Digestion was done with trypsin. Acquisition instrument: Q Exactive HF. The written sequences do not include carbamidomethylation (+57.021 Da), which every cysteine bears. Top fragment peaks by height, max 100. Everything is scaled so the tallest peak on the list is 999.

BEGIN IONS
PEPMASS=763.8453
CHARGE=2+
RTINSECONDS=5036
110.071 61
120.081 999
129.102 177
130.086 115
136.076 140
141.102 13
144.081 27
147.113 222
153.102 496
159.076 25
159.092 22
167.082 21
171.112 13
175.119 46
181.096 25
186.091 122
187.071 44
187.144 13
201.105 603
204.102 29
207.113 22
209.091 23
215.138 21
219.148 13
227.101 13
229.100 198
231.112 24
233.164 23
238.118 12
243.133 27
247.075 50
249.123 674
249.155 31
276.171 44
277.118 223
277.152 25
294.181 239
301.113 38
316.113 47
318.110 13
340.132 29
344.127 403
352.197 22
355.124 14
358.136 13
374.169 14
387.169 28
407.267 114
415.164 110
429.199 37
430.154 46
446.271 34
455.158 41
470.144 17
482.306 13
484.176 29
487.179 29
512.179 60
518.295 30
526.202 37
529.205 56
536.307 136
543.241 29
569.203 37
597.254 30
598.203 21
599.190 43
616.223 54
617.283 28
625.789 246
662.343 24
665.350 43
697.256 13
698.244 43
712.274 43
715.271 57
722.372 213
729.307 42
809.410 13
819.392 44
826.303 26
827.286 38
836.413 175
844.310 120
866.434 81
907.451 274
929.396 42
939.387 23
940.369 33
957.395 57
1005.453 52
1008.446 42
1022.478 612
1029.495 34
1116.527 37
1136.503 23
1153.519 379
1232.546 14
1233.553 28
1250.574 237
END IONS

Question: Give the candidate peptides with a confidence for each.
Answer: {"FEPMDANGEELFK": "99%"}

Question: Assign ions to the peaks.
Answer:
m/z 120.081: imm F
m/z 129.102: y1-H2O
m/z 130.086: y1-NH3
m/z 147.113: y1
m/z 159.076: int DA-CO
m/z 187.071: int DA
m/z 201.105: int PM-CO
m/z 209.091: int EP-H2O
m/z 215.138: int EL-CO
m/z 227.101: int EP
m/z 229.100: int PM
m/z 243.133: int EL
m/z 247.075: int MD
m/z 249.123: a2
m/z 276.171: y2-H2O
m/z 277.118: b2
m/z 277.152: y2-NH3
m/z 294.181: y2
m/z 301.113: int DAN
m/z 316.113: int GEE
m/z 318.110: int MDA
m/z 344.127: int PMD
m/z 358.136: int DANG
m/z 374.169: b3
m/z 407.267: y3
m/z 415.164: int PMDA
m/z 429.199: int GEEL
m/z 430.154: int NGEE
m/z 518.295: y4-H2O
m/z 529.205: int PMDAN
m/z 536.307: y4
m/z 625.789: y11 2+
m/z 665.350: y5
m/z 722.372: y6
m/z 819.392: y7-NH3
m/z 836.413: y7
m/z 907.451: y8
m/z 1005.453: y9-NH3
m/z 1022.478: y9
m/z 1153.519: y10
m/z 1233.553: y11-NH3
m/z 1250.574: y11

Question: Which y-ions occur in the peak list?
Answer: y1, y2, y3, y4, y5, y6, y7, y8, y9, y10 and y11.

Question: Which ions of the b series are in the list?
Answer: b2 and b3.

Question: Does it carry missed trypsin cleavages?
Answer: Count: 0.

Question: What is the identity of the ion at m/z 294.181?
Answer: m/z 294.181 is assigned as y2, that is, the last 2 residues (FK), charge 1+.